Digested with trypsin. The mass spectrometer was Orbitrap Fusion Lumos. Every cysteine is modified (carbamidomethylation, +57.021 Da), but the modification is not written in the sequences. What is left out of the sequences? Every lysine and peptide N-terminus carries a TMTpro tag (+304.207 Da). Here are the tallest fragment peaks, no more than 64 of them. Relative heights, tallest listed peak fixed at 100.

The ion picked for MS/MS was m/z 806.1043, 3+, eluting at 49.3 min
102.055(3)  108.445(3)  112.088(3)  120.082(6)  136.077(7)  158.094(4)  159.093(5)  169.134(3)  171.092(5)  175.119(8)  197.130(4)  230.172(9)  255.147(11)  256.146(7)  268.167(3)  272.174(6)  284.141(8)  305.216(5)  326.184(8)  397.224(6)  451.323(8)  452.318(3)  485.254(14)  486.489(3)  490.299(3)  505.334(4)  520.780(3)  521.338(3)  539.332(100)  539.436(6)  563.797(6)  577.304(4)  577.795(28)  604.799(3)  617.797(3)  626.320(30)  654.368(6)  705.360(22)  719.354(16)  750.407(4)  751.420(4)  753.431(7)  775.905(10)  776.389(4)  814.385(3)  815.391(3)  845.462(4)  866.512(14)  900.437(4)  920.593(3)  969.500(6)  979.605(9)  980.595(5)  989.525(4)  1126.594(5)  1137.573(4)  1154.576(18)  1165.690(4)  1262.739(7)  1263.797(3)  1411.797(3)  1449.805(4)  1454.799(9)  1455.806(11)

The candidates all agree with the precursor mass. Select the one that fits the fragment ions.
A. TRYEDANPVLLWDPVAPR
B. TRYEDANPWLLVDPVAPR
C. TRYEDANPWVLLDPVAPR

B fits best. b and y ion matches: 12 for A, 18 for B and 15 for C.

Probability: 99%
Annotated peaks: 175.119 [y1 +R] | 272.174 [y2 +P] | 539.332 [y5 +PVA] | 654.368 [y6 +D] | 753.431 [y7 +V] | 866.512 [y8 +L] | 979.605 [y9 +L] | 490.299 [y9²⁺] | 1165.690 [y10 +W] | 1262.739 [y11 +P] | 969.500 [b5] | 485.254 [b5²⁺] | 520.780 [b6²⁺ +A] | 1154.576 [b7 +N] | 577.795 [b7²⁺] | 626.320 [b8²⁺ +P] | 719.354 [b9²⁺ +W] | 775.905 [b10²⁺ +L] | 158.094 [y1-NH3] | 255.147 [y2-NH3] | 326.184 [y3-NH3] | 1137.573 [b7-NH3] | 617.797 [b8-NH3²⁺] | 1126.594 [a7] | 169.134 [int. PV-CO] | 197.130 [int. PV] | 256.146 [int. PW-CO] | 268.167 [int. PVA] | 284.141 [int. PW] | 397.224 [int. PWL] | 102.055 [E immonium] | 112.088 [R-NH3 immonium] | 136.077 [Y immonium] | 159.093 [W immonium] | 305.216 [whole tag]